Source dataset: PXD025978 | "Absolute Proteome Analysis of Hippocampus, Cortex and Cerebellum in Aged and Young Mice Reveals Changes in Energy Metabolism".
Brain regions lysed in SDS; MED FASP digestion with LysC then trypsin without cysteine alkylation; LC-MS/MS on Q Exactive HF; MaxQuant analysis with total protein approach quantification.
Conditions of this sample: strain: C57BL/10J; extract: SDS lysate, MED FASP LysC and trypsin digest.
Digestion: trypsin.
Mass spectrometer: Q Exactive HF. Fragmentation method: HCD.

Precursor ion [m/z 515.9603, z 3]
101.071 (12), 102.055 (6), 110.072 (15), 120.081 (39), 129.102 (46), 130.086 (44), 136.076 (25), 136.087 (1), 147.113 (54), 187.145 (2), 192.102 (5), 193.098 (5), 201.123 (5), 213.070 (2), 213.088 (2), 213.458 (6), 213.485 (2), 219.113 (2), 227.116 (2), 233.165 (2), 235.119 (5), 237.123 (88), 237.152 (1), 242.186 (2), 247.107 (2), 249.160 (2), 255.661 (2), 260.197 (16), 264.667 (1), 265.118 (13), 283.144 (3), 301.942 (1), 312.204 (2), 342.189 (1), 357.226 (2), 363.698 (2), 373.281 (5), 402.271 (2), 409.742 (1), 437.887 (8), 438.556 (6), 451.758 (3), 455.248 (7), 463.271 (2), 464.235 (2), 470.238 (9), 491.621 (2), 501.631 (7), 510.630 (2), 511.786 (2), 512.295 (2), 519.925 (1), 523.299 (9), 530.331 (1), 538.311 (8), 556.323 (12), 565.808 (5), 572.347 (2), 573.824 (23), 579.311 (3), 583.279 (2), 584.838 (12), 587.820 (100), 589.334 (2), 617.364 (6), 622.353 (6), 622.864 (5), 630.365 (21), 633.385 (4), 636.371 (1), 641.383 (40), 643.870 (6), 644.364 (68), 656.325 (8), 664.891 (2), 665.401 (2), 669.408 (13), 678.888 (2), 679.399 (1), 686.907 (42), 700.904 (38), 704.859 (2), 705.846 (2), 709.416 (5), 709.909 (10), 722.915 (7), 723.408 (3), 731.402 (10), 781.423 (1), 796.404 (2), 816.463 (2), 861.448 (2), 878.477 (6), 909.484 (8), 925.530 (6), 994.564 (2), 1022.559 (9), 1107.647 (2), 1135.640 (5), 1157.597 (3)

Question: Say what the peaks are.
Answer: 147.11 (y1) | 260.20 (y2) | 373.28 (y3) | 187.15 (y3^2+) | 925.53 (y8) | 463.27 (y8^2+) | 584.84 (y10^2+) | 641.38 (y11^2+) | 722.92 (y12^2+) | 265.12 (b2) | 129.10 (y1-18) | 130.09 (y1-17) | 242.19 (y2-18) | 247.11 (b2-18) | 237.12 (a2) | 357.23 (internal LSR) | 101.07 (immonium Q) | 102.06 (immonium E) | 136.08 (immonium Y)

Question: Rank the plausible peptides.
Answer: TYLSRPPTEQLLK
How sure: near certain
Other candidates: none

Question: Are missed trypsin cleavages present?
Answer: No, none.

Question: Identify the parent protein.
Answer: Misshapen-like kinase 1 (Mink1, Q9JM52), residues 273 to 285.

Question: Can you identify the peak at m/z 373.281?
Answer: The annotation at m/z 373.281 is y3, which stands for the last 3 residues (LLK), charge 1+.